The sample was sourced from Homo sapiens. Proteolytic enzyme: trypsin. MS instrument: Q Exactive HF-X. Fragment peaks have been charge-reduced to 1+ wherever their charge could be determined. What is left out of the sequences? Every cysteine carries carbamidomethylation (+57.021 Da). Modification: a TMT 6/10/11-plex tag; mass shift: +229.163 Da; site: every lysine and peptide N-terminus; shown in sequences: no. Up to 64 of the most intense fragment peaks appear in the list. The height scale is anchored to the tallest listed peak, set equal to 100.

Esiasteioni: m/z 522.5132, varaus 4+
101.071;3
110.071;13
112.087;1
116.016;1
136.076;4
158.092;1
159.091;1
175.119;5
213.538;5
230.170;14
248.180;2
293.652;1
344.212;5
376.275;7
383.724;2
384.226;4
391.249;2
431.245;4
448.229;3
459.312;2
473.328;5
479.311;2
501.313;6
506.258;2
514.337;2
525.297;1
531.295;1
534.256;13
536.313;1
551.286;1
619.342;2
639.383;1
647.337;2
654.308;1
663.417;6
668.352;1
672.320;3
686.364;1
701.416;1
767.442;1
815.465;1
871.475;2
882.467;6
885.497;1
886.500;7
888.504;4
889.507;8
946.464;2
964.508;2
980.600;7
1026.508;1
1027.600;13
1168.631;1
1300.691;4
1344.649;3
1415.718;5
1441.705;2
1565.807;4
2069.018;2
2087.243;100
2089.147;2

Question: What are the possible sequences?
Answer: NSPGEKNDDHSSWR
Confidence: almost certain, 99%
Also possible: none

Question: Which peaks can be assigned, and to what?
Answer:
immonium H: 110.07
immonium R-17: 112.09
y1-17: 158.09
immonium W: 159.09
y1: 175.12
tag ion: 230.17
b1: 344.21
b2: 431.25
y3: 448.23
b6^2: 536.31
y5-18: 654.31
y5: 672.32
b7-17: 1168.63
b8: 1300.69
b9: 1415.72

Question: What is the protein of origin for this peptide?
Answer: Exonuclease 3'-5' domain-containing protein 2 (EXD2, Q9NVH0), residues 265 to 278.

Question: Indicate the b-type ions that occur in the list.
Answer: b1, b2, b6, b8 and b9.

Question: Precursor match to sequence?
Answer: m/z calculated: 522.5131. Resulting error: +0.2 ppm.

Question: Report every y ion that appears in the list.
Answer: y1, y3 and y5.